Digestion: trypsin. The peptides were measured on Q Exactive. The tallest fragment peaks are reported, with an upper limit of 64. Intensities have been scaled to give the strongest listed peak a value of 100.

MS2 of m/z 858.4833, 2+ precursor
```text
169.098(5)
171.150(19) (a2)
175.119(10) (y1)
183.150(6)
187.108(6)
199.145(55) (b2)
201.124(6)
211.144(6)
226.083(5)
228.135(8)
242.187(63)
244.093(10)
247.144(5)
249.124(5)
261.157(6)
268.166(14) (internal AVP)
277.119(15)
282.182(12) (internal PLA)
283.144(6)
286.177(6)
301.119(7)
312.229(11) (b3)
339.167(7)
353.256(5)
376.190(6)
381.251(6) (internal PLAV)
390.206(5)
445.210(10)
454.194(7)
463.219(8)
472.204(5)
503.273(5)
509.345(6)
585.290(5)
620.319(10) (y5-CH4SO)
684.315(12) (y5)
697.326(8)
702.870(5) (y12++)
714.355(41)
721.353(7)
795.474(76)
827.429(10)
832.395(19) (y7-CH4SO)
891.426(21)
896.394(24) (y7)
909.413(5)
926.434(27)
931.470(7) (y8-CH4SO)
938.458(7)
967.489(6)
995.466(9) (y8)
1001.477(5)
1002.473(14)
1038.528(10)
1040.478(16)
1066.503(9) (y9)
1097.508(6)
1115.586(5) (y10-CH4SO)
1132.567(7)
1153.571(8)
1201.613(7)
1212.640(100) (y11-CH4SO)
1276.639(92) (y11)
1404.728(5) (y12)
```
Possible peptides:
- VVLKPLAVPDM(ox)QFSR (confidence 0.99)
Modified residues: oxidation on M11; Formula: C78H130N20O21S; Calculated mass: 1714.9440 Da; Mass error: +4.7 ppm; Matched intensity: 45%; Measured neutral mass: 1714.952 Da; Order not shown by the fragments: P5-L6, P9-D10, M11-S14